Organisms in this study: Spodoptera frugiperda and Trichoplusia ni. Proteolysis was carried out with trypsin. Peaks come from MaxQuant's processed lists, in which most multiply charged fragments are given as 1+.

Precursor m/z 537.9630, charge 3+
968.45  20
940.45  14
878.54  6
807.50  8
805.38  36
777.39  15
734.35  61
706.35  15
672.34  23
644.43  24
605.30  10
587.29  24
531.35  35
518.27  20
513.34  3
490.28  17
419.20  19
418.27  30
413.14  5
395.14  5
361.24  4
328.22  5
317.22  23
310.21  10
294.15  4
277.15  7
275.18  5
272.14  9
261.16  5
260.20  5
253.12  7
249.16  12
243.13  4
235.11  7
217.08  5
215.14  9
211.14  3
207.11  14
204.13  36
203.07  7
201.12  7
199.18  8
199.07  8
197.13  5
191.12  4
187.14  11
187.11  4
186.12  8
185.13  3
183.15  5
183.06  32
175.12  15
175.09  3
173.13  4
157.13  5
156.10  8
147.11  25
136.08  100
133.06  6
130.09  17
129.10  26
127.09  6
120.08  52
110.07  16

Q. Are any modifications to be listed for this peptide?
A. Modifications to report: none.

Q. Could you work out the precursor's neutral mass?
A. 1610.867 Da. Working: subtract the proton mass 1.00728 from the m/z, then multiply by 3.

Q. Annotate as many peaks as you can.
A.
y1 +K 147.11
y2 +G 204.13
y3 +L 317.22
y4 +T 418.27
y5 +L 531.35
y6 +L 644.43
y7 +Y 807.50
y8 +A 878.54
b2 +RD 272.14
b3 +F 419.20
b4 +V 518.27
b5 +S 605.30
b6 +E 734.35
b7 +A 805.38
b8 +Y 968.45
y1-H2O 129.10
y1-NH3 130.09
y2-H2O 186.12
y2-NH3 187.11
y4-NH3++ 201.12
y5-H2O 513.34
b5-H2O 587.29
b5-H2O++ 294.15
a4 490.28
a6 706.35
a7 777.39
a8 940.45
internal LT-CO 187.14
internal LT-H2O 197.13
internal SE-H2O 199.07
internal LT 215.14
internal SE 217.08
internal YL-CO 249.16
internal YL 277.15
internal LLT-H2O 310.21
internal LLT 328.22
immonium F 120.08
immonium Y 136.08

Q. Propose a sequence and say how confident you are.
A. RDFVSEAYLLTLGK
How sure: high
Other contenders: none in contention

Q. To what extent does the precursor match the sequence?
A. We calculate m/z 537.9629, so the error is +0.2 ppm.

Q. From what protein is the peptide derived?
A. Cytoplasmic FMR1-interacting protein (LOC118281268, A0A9R0E225, Spodoptera frugiperda), residues 152 to 165; number of other genes with the same peptide: 2.

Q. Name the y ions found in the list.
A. y1, y2, y3, y4, y5, y6, y7 and y8.

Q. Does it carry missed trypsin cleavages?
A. The number of missed sites is 1: after R1.